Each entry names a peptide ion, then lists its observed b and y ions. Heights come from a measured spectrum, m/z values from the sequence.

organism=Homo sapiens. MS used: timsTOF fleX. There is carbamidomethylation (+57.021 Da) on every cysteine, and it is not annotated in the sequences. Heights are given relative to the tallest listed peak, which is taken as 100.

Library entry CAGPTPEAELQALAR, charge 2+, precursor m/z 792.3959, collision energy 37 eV
```text
487.197  100.00 b5
871.500  60.99 y8
913.372  63.43 b9
1026.456  56.10 b10
1097.595  70.75 y10
```

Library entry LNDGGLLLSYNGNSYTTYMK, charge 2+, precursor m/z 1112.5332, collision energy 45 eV
```text
796.456  100.00 b8
883.488  83.84 b9
893.407  16.17 y7
1046.552  33.81 b10
1064.472  38.23 y9
```

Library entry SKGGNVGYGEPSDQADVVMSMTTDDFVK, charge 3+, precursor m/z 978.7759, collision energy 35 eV
```text
724.326  26.59 b15 2+
825.399  13.83 y7
831.374  28.74 b17 2+
880.908  72.36 b18 2+
946.428  27.66 b19 2+
949.437  48.93 b10
956.439  62.74 y8
989.944  100.00 b20 2+
993.445  68.07 y18 2+
1043.471  72.36 y9
1046.490  57.47 b11
1055.464  27.66 b21 2+
1057.966  52.15 y19 2+
1105.988  62.74 b22 2+
1174.512  62.74 y10
1273.580  70.21 y11
```

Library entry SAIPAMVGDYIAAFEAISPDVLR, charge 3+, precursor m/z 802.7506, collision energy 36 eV
```text
599.351  59.72 y5
782.922  75.00 y14 2+
799.467  45.83 y7
870.504  20.84 y8
918.481  18.05 y17 2+
999.547  33.33 y9
1005.471  36.11 b10
1068.046  100.00 y20 2+
1118.555  29.17 b11
1146.615  58.35 y10
1189.592  70.85 b12
1217.652  34.72 y11
```

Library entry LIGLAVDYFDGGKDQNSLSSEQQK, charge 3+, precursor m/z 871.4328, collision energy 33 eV
```text
753.363  100.00 y14 2+
884.411  62.50 y16 2+
906.453  55.57 y8
953.981  80.57 b18 2+
965.943  16.66 y17 2+
992.545  37.50 b9
997.497  63.87 b19 2+
1020.496  38.89 y9
1023.456  81.93 y18 2+
1072.990  62.50 y19 2+
1107.572  37.50 b10
1108.509  97.22 y20 2+
1148.554  16.66 y10
1165.051  97.22 y21 2+
1193.562  98.63 y22 2+
```